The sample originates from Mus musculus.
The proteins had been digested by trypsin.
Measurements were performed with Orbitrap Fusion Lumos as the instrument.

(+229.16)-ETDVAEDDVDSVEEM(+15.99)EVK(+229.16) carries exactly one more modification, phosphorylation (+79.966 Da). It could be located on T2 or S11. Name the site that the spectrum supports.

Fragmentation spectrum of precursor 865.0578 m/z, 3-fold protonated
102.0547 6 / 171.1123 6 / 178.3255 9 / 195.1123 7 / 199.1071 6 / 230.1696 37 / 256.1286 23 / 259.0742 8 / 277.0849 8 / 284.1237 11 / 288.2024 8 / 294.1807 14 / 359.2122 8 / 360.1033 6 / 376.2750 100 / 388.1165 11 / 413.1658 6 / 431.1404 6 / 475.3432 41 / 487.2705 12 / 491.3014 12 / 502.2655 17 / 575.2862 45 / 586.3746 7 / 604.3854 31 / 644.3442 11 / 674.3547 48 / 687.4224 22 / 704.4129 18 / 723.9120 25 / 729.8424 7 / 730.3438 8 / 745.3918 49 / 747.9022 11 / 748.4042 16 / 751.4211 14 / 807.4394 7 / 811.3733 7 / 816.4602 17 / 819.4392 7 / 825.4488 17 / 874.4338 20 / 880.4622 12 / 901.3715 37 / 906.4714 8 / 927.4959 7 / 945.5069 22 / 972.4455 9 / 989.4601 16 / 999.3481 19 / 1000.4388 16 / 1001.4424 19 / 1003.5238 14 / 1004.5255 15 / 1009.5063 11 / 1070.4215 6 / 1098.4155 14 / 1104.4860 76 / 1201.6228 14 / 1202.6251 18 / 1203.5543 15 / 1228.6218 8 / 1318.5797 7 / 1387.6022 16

Site = S11; peptide = (+229.16)-ETDVAEDDVDS(+79.97)VEEM(+15.99)EVK(+229.16). The ion evidence from b4 at 674.3547, b5 at 745.3918 and b8 at 1104.4860 matches a modified S11 and not a modification on T2.

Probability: 0.99
What each peak is: 376.2750 y1 | 475.3432 y2 | 604.3854 y3 | 751.4211 y4 | 880.4622 y5 | 1009.5063 y6 | 359.2122 b1 | 575.2862 b3 | 674.3547 b4 | 745.3918 b5 | 874.4338 b6 | 989.4601 b7 | 1104.4860 b8 | 1203.5543 b9 | 1318.5797 b10 | 586.3746 y3-H2O | 294.1807 y3-NH3 2+ | 687.4224 y4-CH4SO | 816.4602 y5-CH4SO | 945.5069 y6-CH4SO | 811.3733 y12-H3PO4 2+ | 1387.6022 b11-H3PO4 | 171.1123 internal VA | 259.0742 internal EM(+15.99)-H2O | 277.0849 internal EM(+15.99) | 360.1033 internal EDD | 431.1404 internal AEDD | 102.0547 Imm-E | 230.1696 tag ion